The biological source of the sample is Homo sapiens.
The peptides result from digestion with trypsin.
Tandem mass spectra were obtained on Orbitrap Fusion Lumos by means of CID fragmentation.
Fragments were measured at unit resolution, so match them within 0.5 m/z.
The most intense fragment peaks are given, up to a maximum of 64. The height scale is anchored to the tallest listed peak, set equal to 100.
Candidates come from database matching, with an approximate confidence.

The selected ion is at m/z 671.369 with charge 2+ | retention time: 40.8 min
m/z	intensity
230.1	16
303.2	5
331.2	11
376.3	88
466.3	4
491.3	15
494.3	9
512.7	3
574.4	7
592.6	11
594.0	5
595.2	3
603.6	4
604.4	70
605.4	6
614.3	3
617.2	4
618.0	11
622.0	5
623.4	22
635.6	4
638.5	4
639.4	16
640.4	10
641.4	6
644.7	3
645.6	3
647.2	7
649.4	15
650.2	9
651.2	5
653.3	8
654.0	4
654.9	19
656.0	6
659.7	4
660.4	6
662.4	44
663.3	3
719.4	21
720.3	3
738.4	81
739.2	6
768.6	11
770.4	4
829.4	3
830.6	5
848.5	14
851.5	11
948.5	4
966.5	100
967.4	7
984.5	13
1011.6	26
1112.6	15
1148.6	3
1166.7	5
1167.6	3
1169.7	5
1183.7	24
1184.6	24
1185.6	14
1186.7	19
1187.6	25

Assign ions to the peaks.
  303.2 a1
  331.2 b1
  376.3 y1
  466.3 a2
  491.3 y2
  494.3 b2
  604.4 y3
  623.4 b3
  662.4 precursor-H2O++
  719.4 y4
  738.4 b4
  739.2 b4 isotope
  830.6 y5-H2O
  848.5 y5
  851.5 b5
  948.5 b6-H2O
  966.5 b6
  967.4 b6 isotope
  1011.6 y6

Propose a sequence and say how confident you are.
[+229.1629]-TYEDIDK[+229.1629] (almost certain, 99%)

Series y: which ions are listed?
y1, y2, y3, y4, y5 and y6.